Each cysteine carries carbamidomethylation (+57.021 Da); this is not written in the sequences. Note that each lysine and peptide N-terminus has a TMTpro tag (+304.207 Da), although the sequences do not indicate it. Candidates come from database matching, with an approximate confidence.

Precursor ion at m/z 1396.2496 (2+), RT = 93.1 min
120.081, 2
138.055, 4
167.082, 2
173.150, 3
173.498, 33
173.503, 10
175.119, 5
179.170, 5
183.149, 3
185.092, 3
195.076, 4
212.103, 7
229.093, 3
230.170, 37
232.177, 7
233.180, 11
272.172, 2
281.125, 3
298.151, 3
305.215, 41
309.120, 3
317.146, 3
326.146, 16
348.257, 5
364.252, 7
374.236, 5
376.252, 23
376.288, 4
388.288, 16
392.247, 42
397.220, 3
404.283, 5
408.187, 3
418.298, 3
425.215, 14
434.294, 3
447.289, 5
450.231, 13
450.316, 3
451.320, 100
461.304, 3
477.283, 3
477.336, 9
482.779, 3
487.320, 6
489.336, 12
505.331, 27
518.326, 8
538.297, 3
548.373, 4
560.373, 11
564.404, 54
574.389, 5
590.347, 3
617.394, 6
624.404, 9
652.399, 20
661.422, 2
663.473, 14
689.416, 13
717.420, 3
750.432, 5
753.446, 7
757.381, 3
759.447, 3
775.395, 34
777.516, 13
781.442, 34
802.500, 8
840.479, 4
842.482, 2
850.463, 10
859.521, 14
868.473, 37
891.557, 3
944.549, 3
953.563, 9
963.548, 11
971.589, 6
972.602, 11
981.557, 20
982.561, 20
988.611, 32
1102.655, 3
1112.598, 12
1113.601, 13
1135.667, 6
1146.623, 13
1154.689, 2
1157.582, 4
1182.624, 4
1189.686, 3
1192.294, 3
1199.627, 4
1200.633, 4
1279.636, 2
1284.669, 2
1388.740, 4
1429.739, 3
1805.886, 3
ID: SLFESIMSTQSSSNPNNVLK
How sure: 99%
PTMs: only the fixed ones | Formula: C108[13C]14H201N27[15N]4O40S | Mass error: +4.6 ppm | Bond coverage: 16 of 19 | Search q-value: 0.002 | Organism: Rattus norvegicus
Explained peaks: 120.081 F immonium, 212.103 internal NP, 229.093 internal NN, 305.215 intact tag, 317.146 internal STQ, 326.146 internal NPN, 364.252 a1, 392.247 b1, 425.215 internal PNNV, 434.294 y1-17, 451.320 y1, 477.336 a2, 487.320 b2-18, 505.331 b2, 538.297 internal PNNVL, 564.404 y2, 624.404 a3, 652.399 b3, 663.473 y3, 753.446 a4, 777.516 y4, 781.442 b4, 840.479 a5, 850.463 b5-18, 868.473 b5, 891.557 y5, 953.563 a6, 963.548 b6-18, 971.589 y6-17, 981.557 b6, 982.561 b6 M+1, 988.611 y6, 1102.655 y7, 1112.598 b7, 1113.601 b7 M+1, 1189.686 y8, 1199.627 b8, 1200.633 y19^2+

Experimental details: In terms of species, the sample is from Rattus norvegicus. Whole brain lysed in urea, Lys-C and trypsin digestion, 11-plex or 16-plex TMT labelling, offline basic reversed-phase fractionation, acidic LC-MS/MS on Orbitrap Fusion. Recorded for this sample: material: whole brain. Enzyme: trypsin. Instrument and fragmentation method: Orbitrap Fusion, HCD.